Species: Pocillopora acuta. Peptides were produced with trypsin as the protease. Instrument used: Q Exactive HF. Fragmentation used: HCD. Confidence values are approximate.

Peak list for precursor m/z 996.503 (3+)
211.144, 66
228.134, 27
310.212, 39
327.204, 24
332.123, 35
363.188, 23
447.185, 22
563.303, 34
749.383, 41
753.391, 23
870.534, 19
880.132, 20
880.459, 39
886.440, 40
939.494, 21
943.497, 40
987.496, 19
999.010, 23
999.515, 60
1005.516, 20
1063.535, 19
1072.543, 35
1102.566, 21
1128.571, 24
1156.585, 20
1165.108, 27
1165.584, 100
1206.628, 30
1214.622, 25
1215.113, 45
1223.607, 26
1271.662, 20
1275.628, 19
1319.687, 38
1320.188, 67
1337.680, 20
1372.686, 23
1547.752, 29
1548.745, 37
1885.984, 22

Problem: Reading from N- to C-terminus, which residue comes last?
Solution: It is lysine (K).

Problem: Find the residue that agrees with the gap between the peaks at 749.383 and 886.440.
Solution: The step is 137.057; histidine (H) has residue mass 137.059 and matches it.

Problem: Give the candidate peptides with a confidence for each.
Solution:
* DSFPLVWEQPLKGNTFELHWSITDK (confidence 0.99)

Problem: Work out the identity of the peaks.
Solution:
363.188 → y3
563.303 → y5
749.383 → y6
886.440 → y7
999.515 → y8
1128.571 → y9
1275.628 → y10
1547.752 → y13
1885.984 → y16
943.497 → y16^2
1214.622 → y20^2
1319.687 → y22^2
880.132 → y22^3
447.185 → b4
999.010 → y17-17^2
1063.535 → y18-17^2
1156.585 → y19-17^2
332.123 → b3-18
211.144 → int PL
310.212 → int PLV
753.391 → int PLVWEQ
1215.113 → y20^2+i
1320.188 → y22^2+i
1548.745 → y13+i